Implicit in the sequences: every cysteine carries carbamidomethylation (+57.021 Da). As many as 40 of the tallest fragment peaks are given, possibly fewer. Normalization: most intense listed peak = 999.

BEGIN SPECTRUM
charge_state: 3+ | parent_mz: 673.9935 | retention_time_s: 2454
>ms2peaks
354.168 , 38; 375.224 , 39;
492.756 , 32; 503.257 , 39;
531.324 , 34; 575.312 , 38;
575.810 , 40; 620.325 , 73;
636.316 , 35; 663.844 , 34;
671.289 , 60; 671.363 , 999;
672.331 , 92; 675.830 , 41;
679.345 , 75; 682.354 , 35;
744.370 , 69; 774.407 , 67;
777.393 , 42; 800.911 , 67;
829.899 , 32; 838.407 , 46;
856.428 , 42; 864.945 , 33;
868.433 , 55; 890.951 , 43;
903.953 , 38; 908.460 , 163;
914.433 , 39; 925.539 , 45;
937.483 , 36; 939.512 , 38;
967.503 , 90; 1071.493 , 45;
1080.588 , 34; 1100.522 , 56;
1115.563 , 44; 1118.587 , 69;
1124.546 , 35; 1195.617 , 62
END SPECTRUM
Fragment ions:
531.324  y4
774.407  y6 +QD
744.370  y12(2+)
800.911  y13(2+) +L
864.945  y14(2+) +Q
908.460  y15(2+) +S
492.756  y8-17(2+)
856.428  y14-17(2+)
914.433  b16-18(2+)
Putative peptide: GM[Oxidation]SQLELEDQVQDDLKR
Chance of being right: 90%
Molecular formula: C82H138N24O33S
Mass error: +0.4 ppm
Explained intensity: 18%
Backbone bonds with an ion: 6 of 16
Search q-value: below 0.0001

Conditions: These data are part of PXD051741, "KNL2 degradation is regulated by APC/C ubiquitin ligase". The analysed material came from Arabidopsis thaliana. Recorded for this sample: extract: IgG bead affinity purification, in-gel tryptic digest. Enzyme used for proteolysis: trypsin. Mass spectrometer used: maXis.